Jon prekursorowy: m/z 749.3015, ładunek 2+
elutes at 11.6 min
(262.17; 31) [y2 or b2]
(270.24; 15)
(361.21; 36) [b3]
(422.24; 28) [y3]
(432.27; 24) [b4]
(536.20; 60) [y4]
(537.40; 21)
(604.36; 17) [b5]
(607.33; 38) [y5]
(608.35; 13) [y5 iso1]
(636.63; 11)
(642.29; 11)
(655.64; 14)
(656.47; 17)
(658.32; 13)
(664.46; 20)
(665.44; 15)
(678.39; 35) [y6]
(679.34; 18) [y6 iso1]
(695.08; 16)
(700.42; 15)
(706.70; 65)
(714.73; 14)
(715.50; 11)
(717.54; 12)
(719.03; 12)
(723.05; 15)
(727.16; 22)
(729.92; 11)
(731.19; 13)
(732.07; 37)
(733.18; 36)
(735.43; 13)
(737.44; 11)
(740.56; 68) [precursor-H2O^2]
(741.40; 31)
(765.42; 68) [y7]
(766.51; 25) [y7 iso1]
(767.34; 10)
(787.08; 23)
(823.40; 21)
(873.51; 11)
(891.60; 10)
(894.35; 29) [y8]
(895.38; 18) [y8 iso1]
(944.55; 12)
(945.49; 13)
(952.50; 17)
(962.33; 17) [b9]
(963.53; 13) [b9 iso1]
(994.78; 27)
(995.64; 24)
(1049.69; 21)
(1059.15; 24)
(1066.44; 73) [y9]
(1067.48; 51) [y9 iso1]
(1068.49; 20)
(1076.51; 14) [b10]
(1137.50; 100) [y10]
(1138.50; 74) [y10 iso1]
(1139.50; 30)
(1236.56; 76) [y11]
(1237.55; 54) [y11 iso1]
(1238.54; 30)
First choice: TC(+57.02)VAD(+57.02)ESAANC(+57.02)DK
Match probability: 0.90
PTMs: carbamidomethylation on C2, carbamidomethylation on D5 and carbamidomethylation on C11
Elemental formula: C56H92N18O26S2
Theoretical neutral mass: 1496.5872 Da
Precursor mass error: +0.9 ppm
Bond coverage: 9 of 12
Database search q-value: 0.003
Protein: Albumin (Alb, P07724)
Protein positions: 76-88
Residues the ladder does not order: T1-C2, C11-K13

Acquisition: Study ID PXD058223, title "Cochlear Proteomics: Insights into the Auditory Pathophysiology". Organism of origin: Mus musculus. Cochleae lysed in 8 M urea, reduced with DTT, alkylated with iodoacetamide, trypsin digested, C18 desalted; nano-LC-MS/MS on an LTQ Orbitrap Velos, data-dependent acquisition, label-free quantification. The sample: strain: BALB/c; material: cochlea. Proteins were cut into peptides with trypsin. Acquisition: CID on LTQ Orbitrap Velos. The fragment scans are low resolution (about ±0.5 m/z).